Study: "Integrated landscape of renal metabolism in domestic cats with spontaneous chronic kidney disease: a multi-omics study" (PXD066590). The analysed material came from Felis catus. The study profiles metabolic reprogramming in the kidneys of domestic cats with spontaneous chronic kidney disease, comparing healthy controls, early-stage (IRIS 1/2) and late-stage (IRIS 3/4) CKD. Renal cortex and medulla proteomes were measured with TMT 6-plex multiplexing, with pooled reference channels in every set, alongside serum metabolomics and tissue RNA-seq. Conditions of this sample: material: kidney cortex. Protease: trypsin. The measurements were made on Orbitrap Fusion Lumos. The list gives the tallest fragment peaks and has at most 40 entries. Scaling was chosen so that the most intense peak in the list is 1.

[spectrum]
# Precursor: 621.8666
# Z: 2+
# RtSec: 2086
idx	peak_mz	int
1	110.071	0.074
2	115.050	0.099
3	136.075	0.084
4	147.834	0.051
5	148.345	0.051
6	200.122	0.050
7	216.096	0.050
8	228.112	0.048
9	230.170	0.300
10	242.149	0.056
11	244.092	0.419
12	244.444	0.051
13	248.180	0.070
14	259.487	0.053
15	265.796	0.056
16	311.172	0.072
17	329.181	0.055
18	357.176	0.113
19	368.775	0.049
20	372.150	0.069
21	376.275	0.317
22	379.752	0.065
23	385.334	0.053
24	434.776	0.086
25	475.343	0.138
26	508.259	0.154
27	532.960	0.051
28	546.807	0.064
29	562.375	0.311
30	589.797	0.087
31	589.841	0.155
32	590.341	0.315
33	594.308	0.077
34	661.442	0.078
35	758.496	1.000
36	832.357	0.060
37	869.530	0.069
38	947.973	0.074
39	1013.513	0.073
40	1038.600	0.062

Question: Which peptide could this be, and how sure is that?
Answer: GGEIQPVSVK(+229.16) [very strong]

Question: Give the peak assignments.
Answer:
758.496: y5
244.092: b3
376.275: y1
562.375: y3
230.170: whole tag
475.343: y2
357.176: b4
115.050: b2
434.776: y6-H2O^2
661.442: y4
869.530: y6-NH3
379.752: y5^2
242.149: internal-IQ
329.181: a4
216.096: a3

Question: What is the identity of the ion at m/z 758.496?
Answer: m/z 758.496, ion y5, the last 5 residues (PVSVK), charge 1+.

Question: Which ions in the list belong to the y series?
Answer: y1, y2, y3, y4 and y5.